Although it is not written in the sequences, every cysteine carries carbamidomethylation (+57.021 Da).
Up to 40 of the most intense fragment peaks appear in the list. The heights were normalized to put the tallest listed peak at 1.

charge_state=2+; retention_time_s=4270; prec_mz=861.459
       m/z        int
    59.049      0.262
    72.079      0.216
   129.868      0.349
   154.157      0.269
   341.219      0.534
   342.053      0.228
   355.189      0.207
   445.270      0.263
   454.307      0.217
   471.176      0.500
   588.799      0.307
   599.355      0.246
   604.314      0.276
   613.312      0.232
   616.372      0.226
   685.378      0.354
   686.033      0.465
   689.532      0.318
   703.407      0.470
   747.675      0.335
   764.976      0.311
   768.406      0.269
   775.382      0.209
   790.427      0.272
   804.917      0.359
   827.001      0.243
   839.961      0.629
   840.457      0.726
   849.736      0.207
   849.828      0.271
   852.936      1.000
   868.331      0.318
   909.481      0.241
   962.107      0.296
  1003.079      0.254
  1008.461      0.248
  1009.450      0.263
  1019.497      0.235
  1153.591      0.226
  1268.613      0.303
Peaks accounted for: 72.079 Imm-V, 341.219 b4, 445.270 y4, 454.307 b5, 599.355 y5-17, 616.372 y5, 703.407 y6, 790.427 y7, 804.917 y15(2+), 852.936 precursor-17(2+), 1019.497 b10, 1153.591 y10, 1268.613 y11
Proposed peptide: IGVAIDFSESSK[+43.0058]NALK
Certainty: 85%
Matched intensity: 35% | Bonds covered: 8 of 15 | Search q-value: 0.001 | Protein match: UspA domain-containing protein (L484_023651, W9RS34) | Measured neutral mass: 1720.903 Da

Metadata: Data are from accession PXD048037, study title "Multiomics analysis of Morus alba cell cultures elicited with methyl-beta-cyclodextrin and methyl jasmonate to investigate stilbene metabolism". Sampled organism(s): Morus alba. The sample: material: suspension culture cells; extract: total protein, phenol extraction, tryptic digest. The sample was digested using trypsin. Spectra were acquired by CID fragmentation; the instrument was 6550 iFunnel Q-TOF LC/MS.